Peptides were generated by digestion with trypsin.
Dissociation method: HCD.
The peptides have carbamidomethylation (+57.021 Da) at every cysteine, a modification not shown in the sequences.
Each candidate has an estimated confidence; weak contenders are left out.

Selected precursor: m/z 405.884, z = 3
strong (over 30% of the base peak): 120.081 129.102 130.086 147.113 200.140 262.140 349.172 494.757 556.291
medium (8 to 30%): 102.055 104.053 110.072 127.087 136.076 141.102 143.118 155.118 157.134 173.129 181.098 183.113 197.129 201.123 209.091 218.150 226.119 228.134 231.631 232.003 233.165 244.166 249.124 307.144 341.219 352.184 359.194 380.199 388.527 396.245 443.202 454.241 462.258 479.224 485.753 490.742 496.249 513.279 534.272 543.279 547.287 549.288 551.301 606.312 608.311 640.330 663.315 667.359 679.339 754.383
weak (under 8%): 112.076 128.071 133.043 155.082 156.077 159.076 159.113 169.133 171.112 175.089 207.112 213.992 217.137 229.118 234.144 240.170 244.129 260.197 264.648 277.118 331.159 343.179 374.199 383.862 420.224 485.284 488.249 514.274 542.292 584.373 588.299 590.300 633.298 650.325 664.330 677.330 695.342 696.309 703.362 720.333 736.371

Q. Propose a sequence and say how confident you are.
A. {"NLREPGSISDK": "secure, 99%"}

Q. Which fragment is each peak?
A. 102.055: imm(E), 127.087: int PG-CO, 129.102: y1-H2O, 130.086: y1-NH3, 147.113: y1, 155.082: int PG, 173.129: int SI-CO, 175.089: y3++, 183.113: int SI-H2O, 200.140: a2, 201.123: int SI, 228.134: b2, 231.631: y4++, 244.129: y2-H2O, 262.140: y2, 331.159: y3-H2O, 343.179: y7-H2O++, 349.172: y3, 352.184: y7++, 462.258: y4, 485.284: a4, 485.753: y9-H2O++, 494.757: y9++, 496.249: b4-NH3, 513.279: b4, 542.292: y10-H2O++, 549.288: y5, 551.301: y10++, 588.299: y6-H2O, 606.312: y6, 650.325: b6-NH3, 667.359: b6, 703.362: y7, 736.371: b7-H2O, 754.383: b7

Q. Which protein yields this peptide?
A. Hephaestin (HEPH, Q9BQS7), residues 405 to 415.

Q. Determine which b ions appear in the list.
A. b2, b4, b6 and b7.

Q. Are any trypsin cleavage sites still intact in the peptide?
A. Missed after R3; count 1.